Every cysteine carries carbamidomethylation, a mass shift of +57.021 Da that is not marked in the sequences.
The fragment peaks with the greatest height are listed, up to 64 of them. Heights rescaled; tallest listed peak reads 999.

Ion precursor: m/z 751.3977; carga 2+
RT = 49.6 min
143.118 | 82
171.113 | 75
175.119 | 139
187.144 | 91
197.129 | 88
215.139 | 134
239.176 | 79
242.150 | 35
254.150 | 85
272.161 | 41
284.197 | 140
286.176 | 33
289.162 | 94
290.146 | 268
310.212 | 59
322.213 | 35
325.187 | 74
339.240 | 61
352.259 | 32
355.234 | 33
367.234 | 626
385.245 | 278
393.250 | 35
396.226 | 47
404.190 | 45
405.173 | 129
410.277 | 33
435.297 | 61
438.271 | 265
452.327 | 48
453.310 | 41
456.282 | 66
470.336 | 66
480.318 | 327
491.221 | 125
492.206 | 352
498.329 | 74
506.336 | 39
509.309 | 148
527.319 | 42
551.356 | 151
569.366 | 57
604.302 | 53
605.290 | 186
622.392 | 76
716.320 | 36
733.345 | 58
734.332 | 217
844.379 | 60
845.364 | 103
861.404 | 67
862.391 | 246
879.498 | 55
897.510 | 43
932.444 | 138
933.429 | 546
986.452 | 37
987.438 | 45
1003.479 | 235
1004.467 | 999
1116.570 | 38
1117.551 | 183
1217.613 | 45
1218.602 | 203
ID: GLITIAAQELSDN[+0.9840]R [0.99]
Modifications: deamidation on N13
Calculated monoisotopic mass: 1500.7784 Da
Species: Homo sapiens
Observed mass: 1500.781 Da
Order taken from the database: G1-L2
Ions assigned: 175.119 is y1, 290.146 is y2, 405.173 is y3, 492.206 is y4, 605.290 is y5, 734.332 is y6, 862.391 is y7, 933.429 is y8, 1004.467 is y9, 1117.551 is y10, 1218.602 is y11, 171.113 is b2, 284.197 is b3, 385.245 is b4, 498.329 is b5, 569.366 is b6, 897.510 is b9, 716.320 is y6-H2O, 844.379 is y7-H2O, 845.364 is y7-NH3, 986.452 is y9-H2O, 987.438 is y9-NH3, 367.234 is b4-H2O, 480.318 is b5-H2O, 551.356 is b6-H2O, 622.392 is b7-H2O, 879.498 is b9-H2O, 143.118 is a2, 470.336 is a5, 187.144 is int. IT-CO, 197.129 is int. IT-H2O, 215.139 is int. IT, 286.176 is int. TIA

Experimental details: The sample comes from Homo sapiens. The proteins had been digested by trypsin. Tandem mass spectra were obtained by HCD.